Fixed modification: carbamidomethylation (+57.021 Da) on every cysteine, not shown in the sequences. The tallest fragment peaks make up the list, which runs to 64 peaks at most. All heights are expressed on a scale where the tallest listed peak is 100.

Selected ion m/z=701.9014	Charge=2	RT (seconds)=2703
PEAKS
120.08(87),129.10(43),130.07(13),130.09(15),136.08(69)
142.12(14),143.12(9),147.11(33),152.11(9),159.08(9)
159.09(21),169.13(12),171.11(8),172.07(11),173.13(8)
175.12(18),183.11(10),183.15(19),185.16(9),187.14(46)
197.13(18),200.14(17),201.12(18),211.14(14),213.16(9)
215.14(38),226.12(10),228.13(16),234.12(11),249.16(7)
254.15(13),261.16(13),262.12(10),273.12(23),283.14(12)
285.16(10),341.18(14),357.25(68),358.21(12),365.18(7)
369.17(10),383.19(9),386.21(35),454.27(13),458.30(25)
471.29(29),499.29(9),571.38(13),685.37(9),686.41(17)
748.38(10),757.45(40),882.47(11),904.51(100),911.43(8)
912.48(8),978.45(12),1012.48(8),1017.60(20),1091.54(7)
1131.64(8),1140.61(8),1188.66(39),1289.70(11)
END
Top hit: LTGNIFADITPIK
Posterior probability: 99%
Other candidates: none found
Modified residues: none
Monoisotopic mass: 1401.7868 Da
Mass error: +1.1 ppm
Cleavages seen: 11 of 12
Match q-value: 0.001
Order not fixed by the main ion series: P11-I12
Explained peaks:
y8: 904.51
imm F: 120.08
y3: 357.25
a2: 187.14
y1-H2O: 129.10
y7: 757.45
y11: 1188.66
b2: 215.14
b4: 386.21
y1: 147.11
a5: 471.29
y4: 458.30
int TGN: 273.12
y9: 1017.60
int PI-CO: 183.15
b2-H2O: 197.13
int NI-CO: 200.14
y6: 686.41
int NI: 228.13
y1-NH3: 130.09
int PI: 211.14
y5: 571.38
b3-H2O: 254.15
a4: 358.21
y12: 1289.70
int GN: 172.07
int GNI: 285.16
b4-NH3: 369.17
int TG: 159.08
b5: 499.29
y10: 1131.64

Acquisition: Digestion protease: trypsin. Instrument: Q Exactive HF (fragmentation by HCD).